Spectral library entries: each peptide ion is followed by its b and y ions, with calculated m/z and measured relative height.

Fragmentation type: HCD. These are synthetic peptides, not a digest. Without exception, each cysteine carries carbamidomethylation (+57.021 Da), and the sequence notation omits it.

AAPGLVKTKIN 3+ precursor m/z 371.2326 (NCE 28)
133.0608 = 140 = y1+; 143.0815 = 320 = b2+; 246.1448 = 60 = y2+; 302.1949 = 10 = y5++; 351.7291 = 20 = y6++; 374.2398 = 50 = y3+;
408.2711 = 50 = y7++; 436.7818 = 220 = y8++; 475.2875 = 130 = y4+; 485.3082 = 999 = y9++; 520.8268 = 70 = y10++; 603.3824 = 140 = y5+;
702.4509 = 80 = y6+; 815.5349 = 20 = y7+; 872.5564 = 60 = y8+

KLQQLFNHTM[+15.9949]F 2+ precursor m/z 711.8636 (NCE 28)
166.0863 = 30 = y1+; 242.1863 = 250 = b2+; 313.1216 = 549 = y2+; 370.2449 = 250 = b3+; 414.1693 = 450 = y3+; 498.3035 = 80 = b4+;
505.2825 = 270 = b8++; 551.2283 = 290 = y4+; 555.8063 = 709 = b9++; 591.2740 = 90 = y9++; 611.3875 = 220 = b5+; 629.3240 = 999 = b10++;
647.8161 = 50 = y10++; 665.2712 = 340 = y5+; 758.4559 = 160 = b6+; 812.3396 = 380 = y6+; 872.4988 = 150 = b7+; 925.4236 = 230 = y7+;
1009.5578 = 330 = b8+; 1053.4822 = 170 = y8+; 1110.6055 = 210 = b9+; 1181.5408 = 180 = y9+; 1294.6249 = 180 = y10+

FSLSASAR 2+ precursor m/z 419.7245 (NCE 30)
175.1190 = 100 = y1+; 235.1077 = 250 = b2+; 246.1561 = 20 = y2+; 302.6743 = 10 = y6++; 333.1881 = 80 = y3+; 404.2252 = 260 = y4+;
491.2572 = 999 = y5+; 604.3413 = 799 = y6+; 691.3734 = 659 = y7+

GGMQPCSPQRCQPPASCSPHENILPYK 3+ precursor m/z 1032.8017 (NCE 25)
374.1493 = 125 = b4+; 407.2289 = 500 = y3+; 694.2868 = 250 = b12++; 855.4194 = 874 = y15++; 1289.0461 = 125 = b23++; 1345.5881 = 500 = b24++;
1362.1279 = 999 = y23++; 1387.5664 = 375 = b12+

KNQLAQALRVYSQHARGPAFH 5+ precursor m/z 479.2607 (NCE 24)
156.0768 = 158 = y1+; 278.1661 = 53 = b5++; 371.2037 = 263 = b3+; 378.2010 = 53 = y7++; 446.7305 = 158 = y8++; 484.2878 = 315 = b4+;
546.9586 = 105 = y14+++; 555.3250 = 158 = b5+; 570.6376 = 631 = y15+++; 613.3238 = 999 = y16+++; 637.0029 = 315 = y17+++; 674.6975 = 158 = y18+++

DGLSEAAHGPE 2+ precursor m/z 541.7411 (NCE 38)
148.0604 = 290 = y1+; 173.0557 = 350 = b2+; 245.1132 = 360 = y2+; 286.1397 = 140 = b3+; 302.1347 = 380 = y3+; 373.1718 = 80 = b4+;
391.1774 = 110 = b8++; 439.1936 = 999 = y4+; 468.2145 = 490 = b10++; 502.2144 = 20 = b5+; 510.2307 = 250 = y5+; 581.2678 = 390 = y6+;
710.3104 = 250 = y7+; 797.3424 = 769 = y8+; 838.3690 = 20 = b9+; 910.4265 = 40 = y9+; 967.4479 = 40 = y10+

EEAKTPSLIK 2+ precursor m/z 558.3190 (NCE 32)
147.1128 = 959 = y1+; 259.0925 = 394 = b2+; 260.1969 = 421 = y2+; 330.1296 = 79 = b3+; 373.2809 = 66 = y3+; 393.7578 = 79 = y7++;
428.7242 = 13 = b8++; 429.2764 = 302 = y8++; 458.2245 = 79 = b4+; 460.3130 = 66 = y4+; 493.7977 = 92 = y9++; 557.3657 = 868 = y5+;
559.2722 = 184 = b5+; 658.4134 = 999 = y6+; 743.3570 = 92 = b7+; 786.5084 = 329 = y7+; 856.4411 = 263 = b8+; 857.5455 = 539 = y8+;
969.5251 = 105 = b9+; 986.5881 = 26 = y9+

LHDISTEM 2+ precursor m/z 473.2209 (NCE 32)
150.0583 = 999 = y1+; 251.1503 = 370 = b2+; 279.1009 = 30 = y2+; 366.1772 = 689 = b3+; 380.1486 = 10 = y3+; 479.2613 = 300 = b4+;
566.2933 = 90 = b5+; 667.3409 = 90 = b6+; 796.3835 = 60 = b7+

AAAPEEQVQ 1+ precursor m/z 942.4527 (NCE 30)
143.0815 = 50 = b2+; 147.0764 = 270 = y1+; 246.1448 = 250 = y2+; 374.2034 = 120 = y3+; 503.2460 = 70 = y4+; 569.2566 = 110 = b6+;
697.3151 = 420 = b7+; 729.3414 = 999 = y6+; 796.3835 = 420 = b8+; 800.3785 = 240 = y7+

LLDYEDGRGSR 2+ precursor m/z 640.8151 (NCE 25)
175.1190 = 170 = y1+; 227.1754 = 70 = b2+; 266.6512 = 220 = y5++; 319.1725 = 40 = y3+; 324.1646 = 120 = y6++; 342.2024 = 70 = b3+;
470.2176 = 999 = y8++; 527.7311 = 110 = y9++; 532.2950 = 410 = y5+; 584.2731 = 60 = y10++; 634.3083 = 40 = b5+; 647.3220 = 70 = y6+;
749.3352 = 180 = b6+; 962.4578 = 40 = b8+; 1106.5112 = 20 = b10+

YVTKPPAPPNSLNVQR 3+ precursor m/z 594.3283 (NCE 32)
175.1190 = 50 = y1+; 263.1390 = 160 = b2+; 303.1775 = 20 = y2+; 343.6972 = 40 = b6++; 364.1867 = 40 = b3+; 379.2158 = 10 = b7++;
402.2459 = 30 = y3+; 427.7422 = 30 = b8++; 464.2540 = 120 = y8++; 492.2816 = 20 = b4+; 512.7803 = 649 = y9++; 516.2889 = 110 = y4+;
589.3344 = 20 = b5+; 596.8253 = 30 = y11++; 629.3729 = 50 = y5+; 645.3517 = 999 = y12++; 686.3872 = 10 = b6+; 709.3992 = 40 = y13++;
716.4050 = 120 = y6+; 757.4243 = 180 = b7+; 759.9230 = 100 = y14++; 809.4572 = 10 = y15++; 830.4479 = 120 = y7+; 927.5007 = 360 = y8+;
1024.5535 = 110 = y9+; 1095.5906 = 10 = y10+; 1192.6433 = 60 = y11+; 1289.6960 = 40 = y12+

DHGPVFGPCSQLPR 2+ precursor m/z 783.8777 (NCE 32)
175.1190 = 40 = y1+; 253.0931 = 999 = b2+; 272.1717 = 140 = y2+; 310.1146 = 430 = b3+; 385.2558 = 40 = y3+; 407.1674 = 10 = b4+;
429.2185 = 40 = y7++; 506.2358 = 150 = b5+; 513.3143 = 30 = y4+; 531.2635 = 40 = y9++; 600.3464 = 30 = y5+; 629.3240 = 60 = y11++;
653.3042 = 130 = b6+; 657.8348 = 90 = y12++; 710.3256 = 50 = b7+; 726.3643 = 140 = y13++; 760.3770 = 20 = y6+; 857.4298 = 250 = y7+;
914.4512 = 669 = y8+; 1061.5197 = 470 = y9+; 1160.5881 = 80 = y10+; 1257.6409 = 430 = y11+; 1295.5837 = 30 = b12+; 1314.6624 = 639 = y12+

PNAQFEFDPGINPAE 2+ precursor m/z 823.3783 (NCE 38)
148.0604 = 180 = y1+; 212.1030 = 729 = b2+; 219.0975 = 330 = y2+; 283.1401 = 599 = b3+; 316.1503 = 999 = y3+; 411.1987 = 470 = b4+;
430.1932 = 200 = y4+; 558.2671 = 180 = b5+; 687.3097 = 180 = b6+; 697.3515 = 140 = y7+; 834.3781 = 90 = b7+; 949.4050 = 270 = b8+;
1103.4792 = 160 = b10+